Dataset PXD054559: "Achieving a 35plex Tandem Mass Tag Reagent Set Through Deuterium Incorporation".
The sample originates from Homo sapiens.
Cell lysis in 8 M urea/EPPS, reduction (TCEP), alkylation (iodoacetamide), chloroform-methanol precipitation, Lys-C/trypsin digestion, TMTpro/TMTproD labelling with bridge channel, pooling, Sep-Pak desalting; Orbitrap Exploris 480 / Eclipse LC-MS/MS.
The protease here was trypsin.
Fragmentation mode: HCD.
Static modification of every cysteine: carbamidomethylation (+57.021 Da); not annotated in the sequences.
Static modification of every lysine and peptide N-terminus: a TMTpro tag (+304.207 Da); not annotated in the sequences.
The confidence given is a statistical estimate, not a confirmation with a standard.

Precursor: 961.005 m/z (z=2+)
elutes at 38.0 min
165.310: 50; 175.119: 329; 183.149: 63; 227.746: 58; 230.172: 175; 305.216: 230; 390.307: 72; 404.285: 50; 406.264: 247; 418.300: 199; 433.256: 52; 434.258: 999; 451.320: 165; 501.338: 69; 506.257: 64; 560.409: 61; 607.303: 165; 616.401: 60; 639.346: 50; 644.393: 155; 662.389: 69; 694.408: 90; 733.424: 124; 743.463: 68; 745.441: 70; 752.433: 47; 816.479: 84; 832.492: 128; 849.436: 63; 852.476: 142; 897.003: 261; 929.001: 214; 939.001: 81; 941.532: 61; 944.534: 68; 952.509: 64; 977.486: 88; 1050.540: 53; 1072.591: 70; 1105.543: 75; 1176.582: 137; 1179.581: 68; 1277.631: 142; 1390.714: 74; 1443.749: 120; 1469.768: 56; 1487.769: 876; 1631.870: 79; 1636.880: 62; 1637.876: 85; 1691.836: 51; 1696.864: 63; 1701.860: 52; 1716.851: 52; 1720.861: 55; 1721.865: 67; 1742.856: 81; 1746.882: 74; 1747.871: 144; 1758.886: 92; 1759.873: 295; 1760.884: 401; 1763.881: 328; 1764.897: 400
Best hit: EPLTAQQLETTTER (very likely)
Molecular formula: C75[13C]7H138N20[15N]2O30
Bonds covered: 10 of 13
Precursor neutral mass: 1919.995 Da
Interpreted peaks:
434.258	b1
1487.769	y13
175.119	y1
406.264	a1
305.216	whole tag
607.303	y5
644.393	b3
1277.631	y11
1176.582	y10
977.486	y8
816.479	b5
1105.543	y9
1390.714	y12
1072.591	b7
745.441	b4
944.534	b6
506.257	y4
849.436	y7
616.401	a3
1469.768	y13-H2O
639.346	internal PLTAQQ